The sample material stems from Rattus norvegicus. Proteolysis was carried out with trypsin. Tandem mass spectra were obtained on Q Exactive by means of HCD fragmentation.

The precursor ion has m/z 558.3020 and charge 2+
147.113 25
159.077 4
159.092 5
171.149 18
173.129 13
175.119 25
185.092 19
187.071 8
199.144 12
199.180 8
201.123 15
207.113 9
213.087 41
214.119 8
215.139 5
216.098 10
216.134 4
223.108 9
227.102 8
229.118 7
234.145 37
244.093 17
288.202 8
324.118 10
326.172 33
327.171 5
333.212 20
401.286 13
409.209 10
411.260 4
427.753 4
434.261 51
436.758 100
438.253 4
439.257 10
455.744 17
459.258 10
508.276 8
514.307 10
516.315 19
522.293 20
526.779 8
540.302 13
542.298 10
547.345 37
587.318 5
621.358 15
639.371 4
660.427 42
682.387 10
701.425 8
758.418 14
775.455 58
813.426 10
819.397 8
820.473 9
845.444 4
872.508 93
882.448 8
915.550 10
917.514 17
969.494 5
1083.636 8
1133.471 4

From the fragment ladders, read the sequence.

The precursor at m/z 558.3020 with charge 2+ has a neutral mass of 1114.589 Da.

Here is the y series, read from the C-terminus and starting from water plus a proton (19.018):
y1 147.113: +128.095 = K
y2 234.145: +87.032 = S
y3 333.212: +99.067 = V
y4 434.261: +101.049 = T
y5 547.345: +113.084 = L/I
y6 660.427: +113.082 = L/I
y7 775.455: +115.028 = D
y8 872.508: +97.053 = P
Beyond the last y ion, up to the whole peptide (MH+): 243.09 = a gap (could be D + Q, or E + N, or G + W, in either order)

b series, reading in from the N-terminus, initial value a proton (1.007):
b ion 244.093: +243.086 = a gap (could be D + Q, or E + N, or G + W, in either order)
b ion 882.448: +638.355 = an open gap
b ion 969.494: +87.046 = S
Gap from the last b ion to MH+ - H2O: 128.09 = K

Putting the steps together: [243.086 Da]PDLLTVSK. This is not a full sequence. L = Leu or Ile.

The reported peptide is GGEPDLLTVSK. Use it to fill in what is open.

GGE accounts for the 243.086 gap (calc. 243.086).
The peptide's calculated mass is 1114.587 Da.

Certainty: firm
Peak annotations: 147.113: y1; 159.077: int(GE-CO); 173.129: int(TV-CO); 185.092: int(PD-CO); 187.071: int(GE); 201.123: int(TV); 213.087: int(PD); 215.139: int(LT); 216.098: a3; 216.134: y2-H2O; 227.102: int(EP); 229.118: int(DL); 234.145: y2; 244.093: b3; 326.172: int(PDL); 333.212: y3; 427.753: y8-H2O 2+; 434.261: y4; 436.758: y8 2+; 439.257: int(PDLL); 540.302: int(PDLLT); 547.345: y5; 639.371: int(PDLLTV); 660.427: y6; 775.455: y7; 872.508: y8; 882.448: b9; 969.494: b10